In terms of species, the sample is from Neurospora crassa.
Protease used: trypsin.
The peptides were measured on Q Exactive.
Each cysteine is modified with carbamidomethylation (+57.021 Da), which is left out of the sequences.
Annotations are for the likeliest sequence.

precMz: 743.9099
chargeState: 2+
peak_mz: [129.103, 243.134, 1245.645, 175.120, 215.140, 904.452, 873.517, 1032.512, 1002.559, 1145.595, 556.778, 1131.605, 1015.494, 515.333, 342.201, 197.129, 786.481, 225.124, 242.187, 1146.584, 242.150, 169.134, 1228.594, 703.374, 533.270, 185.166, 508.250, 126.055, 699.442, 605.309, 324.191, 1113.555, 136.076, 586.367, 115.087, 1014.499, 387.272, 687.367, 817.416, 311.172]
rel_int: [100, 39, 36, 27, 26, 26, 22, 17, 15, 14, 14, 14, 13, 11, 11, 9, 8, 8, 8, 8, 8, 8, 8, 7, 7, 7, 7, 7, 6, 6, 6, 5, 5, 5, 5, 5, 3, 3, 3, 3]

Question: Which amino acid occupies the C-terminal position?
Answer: Arginine (R).

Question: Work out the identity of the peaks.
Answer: 175.120 [y1]; 242.187 [b2]; 387.272 [y3]; 515.333 [y4]; 586.367 [y5]; 687.367 [y12 2+]; 699.442 [y6]; 786.481 [y7]; 873.517 [y8]; 1002.559 [y9]; 1131.605 [y10]; 1245.645 [y11]

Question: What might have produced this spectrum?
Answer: {"IKNEESSLAQVIR": "fairly high, 90%"}

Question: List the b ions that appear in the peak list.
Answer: b2.